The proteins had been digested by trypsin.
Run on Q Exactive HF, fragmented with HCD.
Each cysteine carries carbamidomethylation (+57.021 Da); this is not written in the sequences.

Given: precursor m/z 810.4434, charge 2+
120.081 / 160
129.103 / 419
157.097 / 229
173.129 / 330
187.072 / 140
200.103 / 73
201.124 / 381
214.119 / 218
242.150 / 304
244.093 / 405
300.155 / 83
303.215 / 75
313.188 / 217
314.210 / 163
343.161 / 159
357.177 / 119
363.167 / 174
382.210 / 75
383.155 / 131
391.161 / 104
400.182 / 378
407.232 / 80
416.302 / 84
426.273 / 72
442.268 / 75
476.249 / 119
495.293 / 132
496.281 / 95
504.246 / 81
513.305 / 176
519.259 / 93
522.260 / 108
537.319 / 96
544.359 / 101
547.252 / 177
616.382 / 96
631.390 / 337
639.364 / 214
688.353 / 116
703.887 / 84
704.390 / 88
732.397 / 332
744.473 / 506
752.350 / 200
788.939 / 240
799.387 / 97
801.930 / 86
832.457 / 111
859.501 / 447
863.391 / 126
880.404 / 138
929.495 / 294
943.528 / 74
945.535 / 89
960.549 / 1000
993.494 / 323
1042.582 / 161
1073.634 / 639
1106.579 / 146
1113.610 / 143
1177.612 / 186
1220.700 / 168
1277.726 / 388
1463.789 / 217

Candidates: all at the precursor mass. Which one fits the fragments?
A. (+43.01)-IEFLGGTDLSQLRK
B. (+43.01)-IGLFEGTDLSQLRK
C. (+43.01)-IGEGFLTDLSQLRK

C fits best. Matching b and y ions: 10 for A, 12 for B and 20 for C.

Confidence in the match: 90%
Marked peaks:
ion	m/z
y2	303.215
y3	416.302
y4	544.359
y5	631.390
y6	744.473
y7	859.501
y8	960.549
y9	1073.634
y9++	537.319
y10	1220.700
y11	1277.726
y11++	639.364
y12++	703.887
y13	1463.789
y13++	732.397
b1	157.097
b2	214.119
b3	343.161
b4	400.182
b5	547.252
y8-NH3	943.528
a1	129.103
a5	519.259
prec-NH3++	801.930
internal LS-CO	173.129
internal GE	187.072
internal LS	201.124
internal QL	242.150
internal GEG	244.093
internal GEGF	391.161
internal LSQL	442.268
immonium F	120.081
y12++ isotope	704.390